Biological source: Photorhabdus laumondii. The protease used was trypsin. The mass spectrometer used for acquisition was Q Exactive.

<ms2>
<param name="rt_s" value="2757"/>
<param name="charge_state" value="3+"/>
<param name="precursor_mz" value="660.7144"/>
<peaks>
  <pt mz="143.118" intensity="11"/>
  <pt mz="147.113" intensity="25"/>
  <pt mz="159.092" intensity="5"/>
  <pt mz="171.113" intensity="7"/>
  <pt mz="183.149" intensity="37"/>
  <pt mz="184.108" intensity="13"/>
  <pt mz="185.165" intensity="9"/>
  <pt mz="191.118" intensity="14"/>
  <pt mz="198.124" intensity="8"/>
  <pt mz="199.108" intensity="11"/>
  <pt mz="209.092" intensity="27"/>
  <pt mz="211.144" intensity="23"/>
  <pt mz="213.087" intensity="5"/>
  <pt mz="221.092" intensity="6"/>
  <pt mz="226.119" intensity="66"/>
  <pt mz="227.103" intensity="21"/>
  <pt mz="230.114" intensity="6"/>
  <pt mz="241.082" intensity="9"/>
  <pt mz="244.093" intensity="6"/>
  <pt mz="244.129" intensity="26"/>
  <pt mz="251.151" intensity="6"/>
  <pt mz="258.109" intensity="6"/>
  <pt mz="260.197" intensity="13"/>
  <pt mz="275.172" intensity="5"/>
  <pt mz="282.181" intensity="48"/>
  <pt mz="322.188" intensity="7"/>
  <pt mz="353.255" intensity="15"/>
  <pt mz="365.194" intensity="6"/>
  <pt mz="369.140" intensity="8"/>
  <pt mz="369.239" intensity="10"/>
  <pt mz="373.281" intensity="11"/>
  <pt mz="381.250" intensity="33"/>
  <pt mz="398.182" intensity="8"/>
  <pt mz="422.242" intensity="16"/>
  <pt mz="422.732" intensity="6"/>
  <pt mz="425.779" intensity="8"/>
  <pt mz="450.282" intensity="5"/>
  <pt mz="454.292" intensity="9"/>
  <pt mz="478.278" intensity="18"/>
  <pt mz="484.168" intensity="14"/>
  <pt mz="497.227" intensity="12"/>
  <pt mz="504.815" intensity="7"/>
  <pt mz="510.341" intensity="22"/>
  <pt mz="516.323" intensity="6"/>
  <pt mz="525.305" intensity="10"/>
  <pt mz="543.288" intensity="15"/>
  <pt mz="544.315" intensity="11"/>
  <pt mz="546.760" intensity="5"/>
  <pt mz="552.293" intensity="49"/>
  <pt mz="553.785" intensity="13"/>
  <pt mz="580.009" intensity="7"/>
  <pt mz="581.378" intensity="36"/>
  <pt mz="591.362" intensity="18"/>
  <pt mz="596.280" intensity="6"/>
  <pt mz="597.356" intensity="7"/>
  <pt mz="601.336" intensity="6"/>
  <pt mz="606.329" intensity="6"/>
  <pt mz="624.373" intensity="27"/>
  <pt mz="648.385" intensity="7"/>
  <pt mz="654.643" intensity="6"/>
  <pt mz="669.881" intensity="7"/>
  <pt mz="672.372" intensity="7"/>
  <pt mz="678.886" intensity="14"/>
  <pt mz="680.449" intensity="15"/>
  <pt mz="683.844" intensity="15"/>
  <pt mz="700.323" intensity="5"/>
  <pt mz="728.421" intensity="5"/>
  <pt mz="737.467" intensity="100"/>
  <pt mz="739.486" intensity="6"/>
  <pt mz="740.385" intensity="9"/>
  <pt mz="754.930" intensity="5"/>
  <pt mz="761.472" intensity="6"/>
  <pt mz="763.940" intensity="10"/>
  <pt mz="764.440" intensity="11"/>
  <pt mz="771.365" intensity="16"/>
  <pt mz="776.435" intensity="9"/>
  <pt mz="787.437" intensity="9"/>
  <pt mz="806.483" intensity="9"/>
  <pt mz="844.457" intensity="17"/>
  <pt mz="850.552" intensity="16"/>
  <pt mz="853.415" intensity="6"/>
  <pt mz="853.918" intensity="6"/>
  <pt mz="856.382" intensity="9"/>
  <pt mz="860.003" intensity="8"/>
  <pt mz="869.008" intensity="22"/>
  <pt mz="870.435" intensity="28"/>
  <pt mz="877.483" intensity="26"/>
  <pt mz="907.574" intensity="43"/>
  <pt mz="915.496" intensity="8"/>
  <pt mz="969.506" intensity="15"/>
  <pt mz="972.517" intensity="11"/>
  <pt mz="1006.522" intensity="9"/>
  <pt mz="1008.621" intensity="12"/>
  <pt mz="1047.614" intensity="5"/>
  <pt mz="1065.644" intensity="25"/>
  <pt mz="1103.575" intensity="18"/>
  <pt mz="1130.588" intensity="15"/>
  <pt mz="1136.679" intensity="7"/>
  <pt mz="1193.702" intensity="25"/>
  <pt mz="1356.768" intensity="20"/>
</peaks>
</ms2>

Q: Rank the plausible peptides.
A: DKPIAVYGAGTGLGVAHLIK 0.99

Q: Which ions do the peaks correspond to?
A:
* 143.118 = int AV-CO
* 147.113 = y1
* 171.113 = int AV
* 183.149 = int PI-CO
* 211.144 = int PI
* 221.092 = int YG
* 226.119 = b2-H2O
* 227.103 = b2-NH3
* 230.114 = int AGT
* 244.129 = b2
* 251.151 = int HL
* 260.197 = y2
* 282.181 = int PIA
* 322.188 = int AHL
* 365.194 = int GVAH
* 369.239 = y7++
* 373.281 = y3
* 381.250 = int PIAV
* 422.732 = b8++
* 425.779 = y8++
* 454.292 = y9++
* 504.815 = y10++
* 510.341 = y4
* 525.305 = b5
* 544.315 = int PIAVY
* 581.378 = y5
* 597.356 = y13++
* 601.336 = int PIAVYG
* 624.373 = b6
* 669.881 = y14-H2O++
* 678.886 = y14++
* 680.449 = y6
* 728.421 = y15++
* 737.467 = y7
* 754.930 = y16-H2O++
* 763.940 = y16++
* 764.440 = y16++ isotope
* 787.437 = b7
* 844.457 = b8
* 850.552 = y8
* 860.003 = y18-H2O++
* 869.008 = y18++
* 907.574 = y9
* 915.496 = b9
* 972.517 = b10
* 1008.621 = y10
* 1065.644 = y11
* 1130.588 = b12
* 1136.679 = y12
* 1193.702 = y13
* 1356.768 = y14
Likely interfering peptide: AFPETGLMLQSK [z=2] - y5 606.329, y7 776.435, y8 877.483, y9 1006.522, y10 1103.575